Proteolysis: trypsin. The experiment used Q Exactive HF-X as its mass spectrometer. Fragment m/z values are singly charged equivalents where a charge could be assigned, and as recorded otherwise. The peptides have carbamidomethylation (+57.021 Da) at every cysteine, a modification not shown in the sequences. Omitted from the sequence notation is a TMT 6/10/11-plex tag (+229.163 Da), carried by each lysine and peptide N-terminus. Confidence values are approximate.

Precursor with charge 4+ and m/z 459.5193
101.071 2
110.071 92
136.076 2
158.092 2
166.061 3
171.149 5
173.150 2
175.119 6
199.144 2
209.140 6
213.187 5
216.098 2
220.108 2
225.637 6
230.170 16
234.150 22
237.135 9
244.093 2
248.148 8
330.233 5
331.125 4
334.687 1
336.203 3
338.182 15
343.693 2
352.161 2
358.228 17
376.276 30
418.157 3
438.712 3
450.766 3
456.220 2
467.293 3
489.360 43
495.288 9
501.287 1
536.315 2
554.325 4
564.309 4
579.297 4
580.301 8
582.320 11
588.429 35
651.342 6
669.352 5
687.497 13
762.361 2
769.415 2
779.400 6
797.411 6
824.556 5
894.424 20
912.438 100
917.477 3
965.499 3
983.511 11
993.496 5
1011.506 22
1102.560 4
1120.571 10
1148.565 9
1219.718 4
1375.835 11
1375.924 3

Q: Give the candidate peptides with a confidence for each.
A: {"QHSSQDVHVVLK": "confident, 99%"}

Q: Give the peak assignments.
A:
mz,ion
376.276,y1+
489.360,y2+
588.429,y3+
687.497,y4+
824.556,y5+
358.228,b1+
495.288,b2+
248.148,b2++
582.320,b3+
669.352,b4+
797.411,b5+
912.438,b6+
1011.506,b7+
1148.565,b8+
564.309,b3-H2O+
651.342,b4-H2O+
779.400,b5-H2O+
894.424,b6-H2O+
993.496,b7-H2O+
330.233,a1+
467.293,a2+
554.325,a3+
769.415,a5+
983.511,a7+
1120.571,a8+
171.149,int VV-CO
199.144,int VV
209.140,int VH-CO
216.098,int SQ
237.135,int VH
244.093,int QD
331.125,int SQD
336.203,int VHV
352.161,int DVH
418.157,int SSQD
101.071,Imm-Q
110.071,Imm-H
230.170,intact tag

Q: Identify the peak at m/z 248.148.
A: It is b2++ at m/z 248.148: the first 2 residues (QH), charge 2+.

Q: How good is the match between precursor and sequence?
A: The computed m/z is 459.5189; the error is therefore +0.8 ppm.